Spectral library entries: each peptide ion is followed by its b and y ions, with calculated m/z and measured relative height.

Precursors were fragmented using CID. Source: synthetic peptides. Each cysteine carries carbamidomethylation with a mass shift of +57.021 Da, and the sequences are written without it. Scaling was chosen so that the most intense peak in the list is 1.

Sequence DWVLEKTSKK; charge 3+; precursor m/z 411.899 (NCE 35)
138.108 [0.01] y2^2
147.113 [0.02] y1
181.624 [0.01] y3^2
232.147 [0.01] y4^2
275.208 [0.02] y2
296.195 [0.02] y5^2
302.114 [0.14] b2
360.716 [0.03] y6^2
362.240 [0.02] y3
386.205 [0.02] b6^2
401.182 [0.02] b3
436.729 [0.01] b7^2
463.287 [0.03] y4
466.792 [1.00] y8^2
480.245 [0.01] b8^2
514.266 [0.01] b4
544.293 [0.02] b9^2
559.832 [0.05] y9^2
591.382 [0.01] y5
643.309 [0.01] b5
720.425 [0.01] y6
771.404 [0.01] b6
833.509 [0.01] y7
872.451 [0.01] b7
932.578 [0.01] y8
959.483 [0.01] b8

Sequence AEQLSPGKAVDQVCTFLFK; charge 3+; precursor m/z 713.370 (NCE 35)
201.087 [0.01] b2
294.181 [0.07] y2
328.194 [0.01] y5^2
329.146 [0.15] b3
406.219 [0.01] b8^2
407.265 [0.07] y3
408.210 [0.02] y6^2
442.230 [0.21] b4
457.744 [0.04] y7^2
491.272 [0.07] b10^2
521.773 [0.08] y8^2
529.262 [0.29] b5
548.785 [0.07] b11^2
554.334 [0.10] y4
579.287 [0.12] y9^2
612.815 [0.20] b12^2
626.314 [0.04] b6
655.381 [0.12] y5
662.349 [0.51] b13^2
664.339 [0.04] y11^2
683.336 [0.04] b7
728.387 [0.04] y12^2
742.364 [0.05] b14^2
756.898 [0.05] y13^2
792.888 [0.05] b15^2
805.424 [1.00] y14^2
811.431 [0.03] b8
815.412 [0.64] y6
848.940 [0.75] y15^2
866.422 [0.12] b16^2
882.468 [0.09] b9
905.482 [0.42] y16^2
914.480 [0.22] y7
922.964 [0.15] b17^2
969.511 [0.19] y17^2
981.536 [0.10] b10
996.498 [0.19] b18^2
1042.539 [0.11] y8
1096.563 [0.04] b11
1157.566 [0.15] y9
1224.622 [0.04] b12
1256.634 [0.01] y10
1323.690 [0.02] b13

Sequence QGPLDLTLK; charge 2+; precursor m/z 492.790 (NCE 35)
147.113 [0.05] y1
186.087 [0.02] b2
237.668 [0.01] y4^2
260.197 [0.11] y2
283.140 [0.01] b3
295.181 [0.01] y5^2
361.245 [0.29] y3
396.224 [0.02] b4
400.250 [0.41] y7^2
428.761 [0.03] y8^2
474.329 [0.81] y4
511.251 [0.06] b5
589.356 [1.00] y5
624.335 [0.01] b6
702.440 [0.04] y6
725.383 [0.01] b7
799.492 [0.17] y7
838.467 [0.02] b8
856.514 [0.02] y8

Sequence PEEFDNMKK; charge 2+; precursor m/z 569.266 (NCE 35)
227.103 [0.30] b2
275.208 [0.04] y2
318.163 [0.01] y5^2
356.145 [0.21] b3
391.697 [0.01] y6^2
406.248 [0.05] y3
456.218 [0.04] y7^2
496.213 [0.03] b8^2
503.214 [0.13] b4
520.291 [0.52] y4
520.740 [0.52] y8^2
618.241 [0.39] b5
635.318 [0.20] y5
732.284 [0.05] b6
782.387 [0.43] y6
863.324 [0.13] b7
911.429 [1.00] y7
991.419 [0.29] b8
1040.472 [0.24] y8

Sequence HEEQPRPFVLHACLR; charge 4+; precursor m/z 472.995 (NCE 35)
175.119 [0.04] y1
219.448 [0.01] y5^3
257.143 [0.01] y6^3
260.139 [0.06] y4^2
267.109 [0.07] b2
288.203 [0.03] y2
290.166 [0.01] y7^3
292.144 [0.01] b7^3
311.135 [0.01] b5^2
328.668 [0.31] y5^2
339.188 [0.02] y8^3
341.167 [0.01] b8^3
371.539 [0.02] y9^3
374.189 [0.02] b9^3
385.211 [0.05] y6^2
389.186 [0.04] b6^2
396.151 [0.04] b3
411.884 [0.01] b10^3
434.745 [0.05] y7^2
437.712 [0.06] b7^2
448.234 [0.21] y3
457.570 [0.09] b11^3
481.249 [0.02] b12^3
498.610 [0.11] y12^3
508.279 [0.02] y8^2
511.246 [0.16] b8^2
519.271 [0.60] y4
524.210 [0.06] b4
534.593 [0.05] b13^3
541.624 [0.22] y13^3
556.805 [0.11] y9^2
560.780 [0.34] b9^2
572.288 [0.05] b14^3
584.638 [0.41] y14^3
617.322 [1.00] b10^2
621.263 [0.02] b5
634.856 [0.03] y10^2
656.330 [0.19] y5
683.382 [0.06] y11^2
685.852 [0.03] b11^2
721.370 [0.01] b12^2
747.412 [0.02] y12^2
769.414 [0.02] y6
777.364 [0.01] b6
801.386 [0.01] b13^2
811.933 [0.01] y13^2
857.928 [0.01] b14^2
868.482 [0.01] y7
874.417 [0.01] b7
876.454 [0.01] y14^2
1112.603 [0.01] y9
1120.553 [0.02] b9
1233.637 [0.01] b10